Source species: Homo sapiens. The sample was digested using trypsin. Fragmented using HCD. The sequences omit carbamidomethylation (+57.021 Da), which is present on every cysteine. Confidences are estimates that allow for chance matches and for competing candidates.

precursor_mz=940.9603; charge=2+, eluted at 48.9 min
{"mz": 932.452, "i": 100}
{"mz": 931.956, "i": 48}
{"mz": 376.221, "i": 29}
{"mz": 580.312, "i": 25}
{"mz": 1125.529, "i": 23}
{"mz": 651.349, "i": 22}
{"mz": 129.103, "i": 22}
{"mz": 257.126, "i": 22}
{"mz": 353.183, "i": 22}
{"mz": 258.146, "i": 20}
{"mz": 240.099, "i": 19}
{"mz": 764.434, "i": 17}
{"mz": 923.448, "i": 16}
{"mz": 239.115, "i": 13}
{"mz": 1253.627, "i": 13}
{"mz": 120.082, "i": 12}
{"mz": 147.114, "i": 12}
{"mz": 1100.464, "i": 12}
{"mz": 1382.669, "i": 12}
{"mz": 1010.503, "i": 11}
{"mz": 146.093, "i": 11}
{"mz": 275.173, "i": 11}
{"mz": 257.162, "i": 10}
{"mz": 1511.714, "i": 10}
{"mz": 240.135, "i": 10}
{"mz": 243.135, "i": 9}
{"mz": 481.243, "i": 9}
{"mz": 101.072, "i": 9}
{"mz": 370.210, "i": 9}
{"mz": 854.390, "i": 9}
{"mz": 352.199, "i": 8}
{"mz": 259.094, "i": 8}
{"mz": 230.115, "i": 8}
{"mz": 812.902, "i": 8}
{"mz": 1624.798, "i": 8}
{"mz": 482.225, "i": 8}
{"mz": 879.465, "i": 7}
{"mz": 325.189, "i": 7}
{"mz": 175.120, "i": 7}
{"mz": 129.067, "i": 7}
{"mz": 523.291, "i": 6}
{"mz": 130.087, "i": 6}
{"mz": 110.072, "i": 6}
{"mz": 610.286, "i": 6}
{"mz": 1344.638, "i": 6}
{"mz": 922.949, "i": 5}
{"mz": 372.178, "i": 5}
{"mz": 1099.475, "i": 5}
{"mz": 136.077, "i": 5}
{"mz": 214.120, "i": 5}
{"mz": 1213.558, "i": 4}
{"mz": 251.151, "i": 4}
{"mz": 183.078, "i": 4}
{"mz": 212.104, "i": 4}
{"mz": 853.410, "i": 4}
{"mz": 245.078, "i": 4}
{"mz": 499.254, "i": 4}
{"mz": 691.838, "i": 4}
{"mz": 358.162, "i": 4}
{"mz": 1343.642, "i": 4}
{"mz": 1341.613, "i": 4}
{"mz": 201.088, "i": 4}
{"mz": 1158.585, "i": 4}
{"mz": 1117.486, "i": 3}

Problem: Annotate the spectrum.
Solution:
y1 +K: 147.11
y2 +Q: 275.17
y3 +T: 376.22
y4 +F: 523.29
y5 +G: 580.31
y6 +A: 651.35
y7 +I: 764.43
y8 +D: 879.47
y9 +M: 1010.50
y10 +D: 1125.53
y11 +K: 1253.63
y12 +E: 1382.67
y12++: 691.84
y13 +E: 1511.71
y14 +L: 1624.80
y14++: 812.90
b2 +QQ: 257.13
b3 +L: 370.21
b4 +E: 499.25
b9: 1117.49
y1-H2O: 129.10
y1-NH3: 130.09
y2-H2O: 257.16
y2-NH3: 258.15
b2-H2O: 239.12
b2-NH3: 240.10
b3-H2O: 352.20
b3-NH3: 353.18
b4-H2O: 481.24
b4-NH3: 482.23
b5-H2O: 610.29
b7-H2O: 853.41
b7-NH3: 854.39
b9-H2O: 1099.48
b9-NH3: 1100.46
b10-NH3: 1213.56
b12-NH3: 1341.61
a1: 101.07
p-H2O++: 931.96
p-NH3++: 932.45
int AG: 129.07
int TQ-H2O: 212.10
int TQ: 230.12
int LE: 243.14
int EE: 259.09
int LEE: 372.18
Imm-F: 120.08

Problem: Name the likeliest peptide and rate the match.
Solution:
1. QQLEEKDMDIAGFTQK 99%

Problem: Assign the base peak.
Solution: The peak at m/z 932.452 belongs to p-NH3++, i.e. the whole peptide after loss of ammonia.

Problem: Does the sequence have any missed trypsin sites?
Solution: The count is 1, after K6.